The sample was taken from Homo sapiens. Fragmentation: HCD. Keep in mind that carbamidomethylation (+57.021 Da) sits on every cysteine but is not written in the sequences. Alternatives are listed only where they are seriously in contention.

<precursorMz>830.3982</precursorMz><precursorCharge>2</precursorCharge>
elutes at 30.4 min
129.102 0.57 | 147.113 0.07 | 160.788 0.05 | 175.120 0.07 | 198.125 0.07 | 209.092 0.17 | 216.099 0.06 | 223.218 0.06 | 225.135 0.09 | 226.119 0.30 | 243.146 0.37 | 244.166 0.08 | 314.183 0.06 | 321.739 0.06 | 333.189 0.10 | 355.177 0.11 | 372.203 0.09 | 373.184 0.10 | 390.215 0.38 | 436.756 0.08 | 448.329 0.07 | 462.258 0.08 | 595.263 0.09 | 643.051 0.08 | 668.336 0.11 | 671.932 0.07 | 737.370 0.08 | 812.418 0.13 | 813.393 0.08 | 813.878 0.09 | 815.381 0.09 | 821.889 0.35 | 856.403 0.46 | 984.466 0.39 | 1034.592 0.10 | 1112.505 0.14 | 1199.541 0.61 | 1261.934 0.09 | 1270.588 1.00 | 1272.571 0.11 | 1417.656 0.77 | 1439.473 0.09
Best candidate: NKFASQQGMTAYGTR (confidence 0.99)
Chemical formula: C70H110N22O23S
Taxon: Homo sapiens
Stretches of unproven order: N1-K2, G8-M9, T10-Y12, G13-T14
Annotated peaks: 175.12 = y1; 216.10 = internal SQ; 225.14 = b2-H2O; 226.12 = b2-NH3; 243.15 = b2; 333.19 = y3; 372.20 = b3-H2O; 373.18 = b3-NH3; 390.22 = b3; 668.34 = y6; 821.89 = prec-NH3^2; 856.40 = y8; 984.47 = y9; 1112.51 = y10; 1199.54 = y11; 1270.59 = y12; 1417.66 = y13